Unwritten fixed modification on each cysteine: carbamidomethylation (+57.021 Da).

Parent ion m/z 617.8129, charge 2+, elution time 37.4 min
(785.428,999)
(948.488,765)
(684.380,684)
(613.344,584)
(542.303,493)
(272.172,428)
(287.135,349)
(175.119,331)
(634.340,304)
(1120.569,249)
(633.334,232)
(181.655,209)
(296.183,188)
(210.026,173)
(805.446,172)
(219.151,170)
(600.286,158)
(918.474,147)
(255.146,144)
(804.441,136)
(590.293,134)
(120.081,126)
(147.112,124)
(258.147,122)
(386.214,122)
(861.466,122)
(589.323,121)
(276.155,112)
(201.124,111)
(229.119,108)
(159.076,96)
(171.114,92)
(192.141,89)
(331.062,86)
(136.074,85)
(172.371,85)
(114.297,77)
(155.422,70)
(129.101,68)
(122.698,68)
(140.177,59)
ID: TGQYTAAGVNPR 99%
Modified residues: none
Elemental formula: C52H83N17O18
Bond coverage: 9 of 11
Organism: Mycobacterium tuberculosis
Precursor neutral mass: 1233.611 Da
Termini: one end was not made by the enzyme
Order not fixed by the main ion series: T1-G2, G8-V9
Fragment annotation: y8+ (785.428); y9+ (948.488); y7+ (684.380); y6+ (613.344); y5+ (542.303); y2+ (272.172); b3+ (287.135); y1+ (175.119); y2-NH3+ (255.146); y3+ (386.214); b2+ (159.076); imm. Y (136.074)

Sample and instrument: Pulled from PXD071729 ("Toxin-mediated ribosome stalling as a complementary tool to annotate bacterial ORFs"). The sample derives from Mycobacterium tuberculosis H37Rv. Protease: trypsin. The spectra were recorded on Orbitrap Eclipse.